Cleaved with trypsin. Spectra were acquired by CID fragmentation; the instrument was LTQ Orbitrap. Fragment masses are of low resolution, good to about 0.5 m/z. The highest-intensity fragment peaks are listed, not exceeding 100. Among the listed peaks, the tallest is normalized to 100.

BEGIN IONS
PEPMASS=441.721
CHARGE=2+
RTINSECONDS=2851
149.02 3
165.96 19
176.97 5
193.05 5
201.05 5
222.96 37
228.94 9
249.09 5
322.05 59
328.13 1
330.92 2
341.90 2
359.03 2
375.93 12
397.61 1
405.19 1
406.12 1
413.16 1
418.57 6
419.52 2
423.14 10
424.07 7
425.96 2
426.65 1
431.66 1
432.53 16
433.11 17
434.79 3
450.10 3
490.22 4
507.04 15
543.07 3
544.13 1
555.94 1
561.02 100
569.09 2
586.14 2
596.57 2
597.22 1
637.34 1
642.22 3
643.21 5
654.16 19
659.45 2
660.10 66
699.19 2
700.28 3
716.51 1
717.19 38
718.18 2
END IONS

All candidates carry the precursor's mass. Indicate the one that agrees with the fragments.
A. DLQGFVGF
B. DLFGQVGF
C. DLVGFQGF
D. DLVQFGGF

B = DLFGQVGF.

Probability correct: 99%
Assigned peaks: 165.96 = y1; 201.05 = a2; 222.96 = y2; 228.94 = b2; 322.05 = y3; 375.93 = b3; 432.53 = p-H2O++; 450.10 = y4; 507.04 = y5; 543.07 = b5-H2O; 561.02 = b5; 642.22 = b6-H2O; 643.21 = b6-NH3; 654.16 = y6; 660.10 = b6; 699.19 = b7-H2O; 700.28 = b7-NH3; 717.19 = b7; 718.18 = b7 isotope